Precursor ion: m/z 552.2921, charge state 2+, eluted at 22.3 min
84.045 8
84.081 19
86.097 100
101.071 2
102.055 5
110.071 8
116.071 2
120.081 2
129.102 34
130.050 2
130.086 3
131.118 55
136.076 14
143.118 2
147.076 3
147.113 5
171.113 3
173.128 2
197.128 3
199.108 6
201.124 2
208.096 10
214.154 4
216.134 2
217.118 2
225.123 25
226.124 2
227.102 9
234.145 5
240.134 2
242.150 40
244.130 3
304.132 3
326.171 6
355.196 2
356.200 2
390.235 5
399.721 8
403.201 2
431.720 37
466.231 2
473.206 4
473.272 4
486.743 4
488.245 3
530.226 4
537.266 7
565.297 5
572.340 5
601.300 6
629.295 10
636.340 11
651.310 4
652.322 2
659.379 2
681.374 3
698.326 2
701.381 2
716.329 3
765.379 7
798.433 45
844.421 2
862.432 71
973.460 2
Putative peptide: LQPEVM(+15.99)GVSK
Match confidence: 99%
Intensity explained: 78% | Cleavages seen: 7 of 9 | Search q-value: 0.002 | Precursor neutral mass: 1102.570 Da
Interpreted peaks: 84.045: imm(E-H2O), 84.081: imm(K-NH3), 86.097: imm(L/I), 101.071: imm(Q), 102.055: imm(E), 129.102: y1-H2O, 130.086: y1-NH3, 147.113: y1, 199.108: int PE-CO, 214.154: a2, 216.134: y2-H2O, 217.118: y2-NH3, 225.123: b2-NH3, 226.124: b2-NH3 M+1, 227.102: int PE, 234.145: y2, 242.150: b2, 244.130: int GVS, 304.132: int VM(+15.99)G, 326.171: int PEV, 390.235: y4, 399.721: y8-CH4SO 2+, 403.201: int VM(+15.99)GV, 431.720: y8 2+, 473.206: int PEVM(+15.99), 473.272: y5-CH4SO, 486.743: y9-H2O 2+, 530.226: int PEVM(+15.99)G, 537.266: y5, 572.340: y6-CH4SO, 629.295: int PEVM(+15.99)GV, 636.340: y6, 701.381: y7-CH4SO, 765.379: y7, 798.433: y8-CH4SO, 844.421: y8-H2O, 862.432: y8, 973.460: y9-NH3

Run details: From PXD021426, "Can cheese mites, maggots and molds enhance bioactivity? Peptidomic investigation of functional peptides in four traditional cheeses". Organisms in this study: Bos taurus and Ovis aries. Sample conditions: material: cheese; extract: water extract, Folch upper phase, C18 SPE peptides. Digested with trypsin. Instrument used: Q Exactive.